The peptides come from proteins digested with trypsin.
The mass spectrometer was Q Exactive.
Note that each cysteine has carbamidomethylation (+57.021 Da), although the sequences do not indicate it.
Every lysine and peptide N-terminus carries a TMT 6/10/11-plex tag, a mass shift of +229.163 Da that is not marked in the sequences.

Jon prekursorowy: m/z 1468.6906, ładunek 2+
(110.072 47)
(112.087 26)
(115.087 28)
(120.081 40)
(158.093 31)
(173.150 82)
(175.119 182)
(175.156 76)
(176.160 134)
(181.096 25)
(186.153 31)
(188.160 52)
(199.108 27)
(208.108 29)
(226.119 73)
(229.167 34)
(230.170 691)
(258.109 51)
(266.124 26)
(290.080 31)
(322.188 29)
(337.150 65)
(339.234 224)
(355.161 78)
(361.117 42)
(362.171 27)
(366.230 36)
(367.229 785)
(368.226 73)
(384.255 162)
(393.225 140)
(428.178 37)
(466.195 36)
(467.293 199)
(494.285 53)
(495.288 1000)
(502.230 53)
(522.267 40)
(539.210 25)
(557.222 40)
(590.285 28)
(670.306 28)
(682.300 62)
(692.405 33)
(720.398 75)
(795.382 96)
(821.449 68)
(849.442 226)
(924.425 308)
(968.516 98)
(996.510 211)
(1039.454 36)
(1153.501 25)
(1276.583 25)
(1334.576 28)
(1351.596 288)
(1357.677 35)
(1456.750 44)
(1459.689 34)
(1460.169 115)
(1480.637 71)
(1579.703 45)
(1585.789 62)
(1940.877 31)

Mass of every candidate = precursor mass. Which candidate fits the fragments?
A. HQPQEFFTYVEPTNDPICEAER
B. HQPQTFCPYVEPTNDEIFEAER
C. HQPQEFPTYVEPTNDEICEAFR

Option C. Looking at matched b and y ions, we get 7 for A, 6 for B and 21 for C.

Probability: 99%
Ion assignments: 495.288 -> b2, 367.229 -> b1, 230.170 -> tag ion, 924.425 -> y7, 1351.596 -> y11, 849.442 -> b5, 339.234 -> a1, 996.510 -> b6, 467.293 -> a2, 175.119 -> y1, 393.225 -> y3, 1460.169 -> prec-NH3++, 968.516 -> a6, 795.382 -> y6, 355.161 -> internal PQE, 720.398 -> b4, 226.119 -> internal QP, 1480.637 -> y12, 821.449 -> a5, 337.150 -> internal PQE-H2O, 1585.789 -> b11, 682.300 -> y5, 502.230 -> internal PQEF, 258.109 -> internal QE, 110.072 -> immonium H, 1579.703 -> y13, 1456.750 -> b10, 361.117 -> internal CEA, 557.222 -> internal PTNDE, 522.267 -> y4, 120.081 -> immonium F, 428.178 -> internal PTND, 1039.454 -> y8, 1357.677 -> b9, 1459.689 -> prec-H2O++, 692.405 -> a4, 290.080 -> internal CE, 158.093 -> y1-NH3, 1940.877 -> y16, 322.188 -> y2, 670.306 -> internal PTNDEI, 1334.576 -> y11-NH3, 590.285 -> internal PTYVE, 199.108 -> internal PT, 362.171 -> internal PTY, 112.087 -> immonium R-NH3, 1153.501 -> y9, 181.096 -> internal PT-H2O, 1276.583 -> y21-H2O++